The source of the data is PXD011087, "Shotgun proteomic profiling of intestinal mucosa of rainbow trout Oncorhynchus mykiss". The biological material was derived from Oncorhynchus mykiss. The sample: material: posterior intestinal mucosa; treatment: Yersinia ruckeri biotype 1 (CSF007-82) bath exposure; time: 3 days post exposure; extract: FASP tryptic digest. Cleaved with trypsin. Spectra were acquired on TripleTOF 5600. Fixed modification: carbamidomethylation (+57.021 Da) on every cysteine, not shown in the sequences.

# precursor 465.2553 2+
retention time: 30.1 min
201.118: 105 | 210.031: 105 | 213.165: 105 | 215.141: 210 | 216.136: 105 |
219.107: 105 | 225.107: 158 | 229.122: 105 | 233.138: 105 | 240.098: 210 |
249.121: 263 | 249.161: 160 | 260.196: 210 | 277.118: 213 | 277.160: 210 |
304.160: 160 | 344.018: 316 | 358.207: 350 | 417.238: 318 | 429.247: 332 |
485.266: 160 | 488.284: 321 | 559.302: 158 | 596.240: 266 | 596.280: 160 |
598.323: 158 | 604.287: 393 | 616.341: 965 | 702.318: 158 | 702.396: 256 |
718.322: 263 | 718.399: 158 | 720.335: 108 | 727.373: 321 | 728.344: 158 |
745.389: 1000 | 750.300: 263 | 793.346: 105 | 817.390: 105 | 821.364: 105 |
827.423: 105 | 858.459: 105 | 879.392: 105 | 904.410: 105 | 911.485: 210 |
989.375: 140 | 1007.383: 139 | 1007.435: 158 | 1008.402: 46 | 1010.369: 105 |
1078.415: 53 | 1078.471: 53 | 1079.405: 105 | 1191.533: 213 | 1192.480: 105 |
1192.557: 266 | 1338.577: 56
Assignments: 304.160 [y2 +ER] | 417.238 [y3 +I] | 488.284 [y4 +A] | 616.341 [y5 +Q] | 745.389 [y6 +E] | 858.459 [y7 +L] | 598.323 [y5-H2O] | 727.373 [y6-H2O] | 728.344 [y6-NH3]
Sequence: ALEQAIER, confident, 99%
Theoretical neutral mass: 928.4978 Da; Bond coverage: 6 of 7; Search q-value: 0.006; Measured neutral mass: 928.496 Da